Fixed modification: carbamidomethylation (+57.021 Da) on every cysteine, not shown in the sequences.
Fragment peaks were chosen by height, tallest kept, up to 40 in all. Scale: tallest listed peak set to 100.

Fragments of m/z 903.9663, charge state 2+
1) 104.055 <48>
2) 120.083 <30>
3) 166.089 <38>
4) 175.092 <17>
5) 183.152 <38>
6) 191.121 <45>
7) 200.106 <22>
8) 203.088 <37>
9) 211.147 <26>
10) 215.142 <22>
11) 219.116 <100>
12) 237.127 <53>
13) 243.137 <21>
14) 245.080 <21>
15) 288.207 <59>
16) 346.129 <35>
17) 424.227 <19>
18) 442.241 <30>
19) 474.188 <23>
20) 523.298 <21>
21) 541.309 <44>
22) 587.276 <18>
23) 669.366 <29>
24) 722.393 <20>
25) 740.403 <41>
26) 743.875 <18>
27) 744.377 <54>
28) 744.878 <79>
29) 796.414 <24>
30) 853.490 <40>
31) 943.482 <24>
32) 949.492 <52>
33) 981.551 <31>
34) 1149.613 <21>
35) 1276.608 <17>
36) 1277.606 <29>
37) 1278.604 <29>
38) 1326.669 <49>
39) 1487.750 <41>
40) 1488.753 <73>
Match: EIAQVQALQTDELMAF
Probability: 0.99
Elemental formula: C79H127N19O27S; Mass error: +17.2 ppm; Cleavages seen: 9 of 15; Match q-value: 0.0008; Protein match: Pyridoxal 5'-phosphate synthase subunit PdxS (pdxS, A0A1D2KR74); Protein positions: 171-186; Taxon: Brochothrix thermosphacta; Measured neutral mass: 1805.918 Da; Peptide ends: one end was not made by the enzyme
Ions assigned: {"M immonium": 104.055, "F immonium": 120.083, "y1+": 166.089, "a2+": 215.142, "y2-H2O+": 219.116, "y2+": 237.127, "b2+": 243.137, "TDE internal": 346.129, "b4-H2O+": 424.227, "QTDE internal": 474.188, "b5-H2O+": 523.298, "b5+": 541.309, "b6+": 669.366, "b7-H2O+": 722.393, "b7+": 740.403, "b8+": 853.490, "b9+": 981.551, "b12+": 1326.669}

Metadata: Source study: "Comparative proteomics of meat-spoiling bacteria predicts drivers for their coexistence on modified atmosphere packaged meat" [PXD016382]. Sample details: material: bacterial cells; medium: meat simulation medium; time: exponential growth phase. Enzymatic digestion was performed using trypsin. Fragmentation: HCD; instrument: Q Exactive HF-X.